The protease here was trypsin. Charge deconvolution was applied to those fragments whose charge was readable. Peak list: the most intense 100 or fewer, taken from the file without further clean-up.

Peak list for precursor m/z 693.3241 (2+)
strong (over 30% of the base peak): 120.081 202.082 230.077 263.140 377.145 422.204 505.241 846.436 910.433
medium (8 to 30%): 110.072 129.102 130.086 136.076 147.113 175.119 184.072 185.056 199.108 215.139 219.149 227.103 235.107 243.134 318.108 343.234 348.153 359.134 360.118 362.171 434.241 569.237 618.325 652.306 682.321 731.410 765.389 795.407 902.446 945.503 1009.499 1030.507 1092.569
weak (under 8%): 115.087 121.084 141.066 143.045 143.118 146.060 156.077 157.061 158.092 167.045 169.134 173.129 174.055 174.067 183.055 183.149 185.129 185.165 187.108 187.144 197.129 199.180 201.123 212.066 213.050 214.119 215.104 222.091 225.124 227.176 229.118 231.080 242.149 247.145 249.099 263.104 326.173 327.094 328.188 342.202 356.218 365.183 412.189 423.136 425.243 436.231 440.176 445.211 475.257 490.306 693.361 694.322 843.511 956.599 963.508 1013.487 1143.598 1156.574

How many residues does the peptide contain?
Its length is 11 residues.

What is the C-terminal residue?
K, lysine.

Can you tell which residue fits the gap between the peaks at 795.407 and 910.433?
The step is 115.026; aspartate (D) has residue mass 115.027 and matches it.

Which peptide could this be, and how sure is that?
- NDFVDLIM[+15.9949]GW[+31.9898]K: 0.90

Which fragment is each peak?
120.081 -> immonium F | 121.084 -> immonium F M+1 | 129.102 -> y1-18 | 130.086 -> y1-17 | 147.113 -> y1 | 187.108 -> internal VD-28 | 199.180 -> internal LI-28 | 201.123 -> internal DL-28 | 202.082 -> a2 | 212.066 -> b2-18 | 213.050 -> b2-17 | 215.104 -> internal VD | 219.149 -> internal FV-28 | 227.176 -> internal LI | 229.118 -> internal DL | 230.077 -> b2 | 231.080 -> b2 M+1 | 235.107 -> internal DF-28 | 247.145 -> internal FV | 263.104 -> internal DF | 328.188 -> internal VDL | 342.202 -> internal DLI | 348.153 -> y2-17 | 359.134 -> b3-18 | 360.118 -> b3-17 | 362.171 -> internal DFV | 365.183 -> y2 | 377.145 -> b3 | 422.204 -> y3 | 423.136 -> internal M[+15.9949]GW[+31.9898] | 475.257 -> internal FVDL | 505.241 -> y4-64 | 569.237 -> y4 | 618.325 -> y5-64 | 682.321 -> y5 | 731.410 -> y6-64 | 795.407 -> y6 | 846.436 -> y7-64 | 910.433 -> y7 | 945.503 -> y8-64 | 1009.499 -> y8 | 1092.569 -> y9-64 | 1156.574 -> y9

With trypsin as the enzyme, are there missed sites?
There are none.

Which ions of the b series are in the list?
b2 and b3.

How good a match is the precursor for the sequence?
The error is +0.2 ppm, given a calculated m/z of 693.3239.